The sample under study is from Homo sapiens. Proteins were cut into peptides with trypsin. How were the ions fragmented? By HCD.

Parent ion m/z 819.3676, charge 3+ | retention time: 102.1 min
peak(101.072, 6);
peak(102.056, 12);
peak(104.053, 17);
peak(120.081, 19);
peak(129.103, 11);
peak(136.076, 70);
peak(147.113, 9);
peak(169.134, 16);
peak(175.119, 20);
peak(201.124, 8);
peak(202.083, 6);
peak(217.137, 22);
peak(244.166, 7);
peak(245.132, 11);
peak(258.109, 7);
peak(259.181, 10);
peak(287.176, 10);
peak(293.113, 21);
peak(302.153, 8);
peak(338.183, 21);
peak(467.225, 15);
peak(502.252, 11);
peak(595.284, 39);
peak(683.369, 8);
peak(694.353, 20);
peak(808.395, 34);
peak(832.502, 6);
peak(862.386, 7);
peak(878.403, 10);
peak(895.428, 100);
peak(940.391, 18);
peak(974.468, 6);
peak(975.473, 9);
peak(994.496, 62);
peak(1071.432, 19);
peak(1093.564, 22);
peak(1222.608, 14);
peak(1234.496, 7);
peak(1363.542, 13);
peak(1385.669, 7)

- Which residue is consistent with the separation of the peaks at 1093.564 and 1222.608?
  Here the gap is 129.044, a match for glutamate (E) with its residue mass of 129.043.

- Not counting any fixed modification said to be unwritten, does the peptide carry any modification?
  No, none.

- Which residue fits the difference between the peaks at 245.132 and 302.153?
  The observed gap, 57.021, agrees with the residue mass of glycine (G), 57.021.

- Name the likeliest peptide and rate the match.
  IMGYSMQEMYEVVSNVQEYR
Certainty: 0.99

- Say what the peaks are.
  175.119 (y(1)); 338.183 (y(2)); 467.225 (y(3)); 595.284 (y(4)); 694.353 (y(5)); 808.395 (y(6)); 895.428 (y(7)); 994.496 (y(8)); 1093.564 (y(9)); 1222.608 (y(10)); 1385.669 (y(11)); 245.132 (b(2)); 302.153 (b(3)); 940.391 (b(8)); 1071.432 (b(9)); 1234.496 (b(10)); 1363.542 (b(11)); 878.403 (y(7)-NH3); 217.137 (a(2)); 202.083 (SN internal); 258.109 (QE internal); 293.113 (YE internal); 101.072 (immonium Q); 102.056 (immonium E); 104.053 (immonium M); 136.076 (immonium Y)

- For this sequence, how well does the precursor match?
  m/z (calc) = 819.3692; error = -2.0 ppm.

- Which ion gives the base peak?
  m/z 895.428 is y(7): the last 7 residues (SNVQEYR), charge 1+.

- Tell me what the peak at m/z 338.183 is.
  m/z 338.183 is y(2): the last 2 residues (YR), charge 1+.

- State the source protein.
  Coenzyme Q-binding protein COQ10 homolog A, mitochondrial (COQ10A, Q96MF6), residues 92 to 111.